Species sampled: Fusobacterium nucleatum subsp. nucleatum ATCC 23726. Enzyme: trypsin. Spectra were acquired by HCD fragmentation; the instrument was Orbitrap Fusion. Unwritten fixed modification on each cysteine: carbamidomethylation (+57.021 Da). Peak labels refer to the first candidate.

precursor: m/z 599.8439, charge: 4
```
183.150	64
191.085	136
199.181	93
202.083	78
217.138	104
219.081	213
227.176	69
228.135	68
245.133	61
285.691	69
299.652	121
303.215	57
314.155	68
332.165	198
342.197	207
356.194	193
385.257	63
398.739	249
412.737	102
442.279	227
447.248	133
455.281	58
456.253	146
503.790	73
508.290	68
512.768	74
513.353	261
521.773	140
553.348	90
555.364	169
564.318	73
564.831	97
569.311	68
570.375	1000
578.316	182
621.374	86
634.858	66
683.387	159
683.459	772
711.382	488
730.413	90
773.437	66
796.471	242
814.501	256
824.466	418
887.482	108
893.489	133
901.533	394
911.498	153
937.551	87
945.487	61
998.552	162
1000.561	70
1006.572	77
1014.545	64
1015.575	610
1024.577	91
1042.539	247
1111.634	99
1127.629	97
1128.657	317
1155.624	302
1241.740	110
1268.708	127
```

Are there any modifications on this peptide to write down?
No, nothing to report.

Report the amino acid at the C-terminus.
Lysine, K.

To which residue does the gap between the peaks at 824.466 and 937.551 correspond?
The gap is 113.085, which matches leucine or isoleucine (L/I), residue mass 113.084.

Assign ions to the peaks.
{"y2+": 303.22, "y4+": 513.35, "y5+": 570.38, "y5++": 285.69, "y6+": 683.46, "y7+": 814.50, "y8+": 901.53, "y9+": 1015.58, "y9++": 508.29, "y10+": 1128.66, "y10++": 564.83, "y11+": 1241.74, "y11++": 621.37, "y13++": 730.41, "b6+": 711.38, "b6++": 356.19, "b7+": 824.47, "b7++": 412.74, "b8+": 937.55, "b9+": 1024.58, "b10+": 1155.62, "b10++": 578.32, "b11+": 1268.71, "b11++": 634.86, "y5-NH3+": 553.35, "y9-NH3+": 998.55, "y10-NH3+": 1111.63, "b9-H2O+": 1006.57, "b9-H2O++": 503.79, "b10-H2O++": 569.31, "a2+": 183.15, "a6+": 683.39, "a7+": 796.47, "a10+": 1127.63, "int(SM-CO)": 191.09, "int(LL-CO)": 199.18, "int(NS)": 202.08, "int(ML-CO)": 217.14, "int(SM)": 219.08, "int(LL)": 227.18, "int(LN)": 228.14, "int(ML)": 245.13, "int(LSM-H2O)": 314.16, "int(LSM)": 332.17}

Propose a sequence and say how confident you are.
LPSREQLLSMLLNSMLGPIRK [high]

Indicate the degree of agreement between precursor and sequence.
+0.9 ppm, based on a calculated m/z of 599.8434.

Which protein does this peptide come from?
Large ribosomal subunit protein uL10 (rplJ, Q8RHI4), residues 133 to 153.

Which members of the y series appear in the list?
y2, y4, y5, y6, y7, y8, y9, y10, y11 and y13.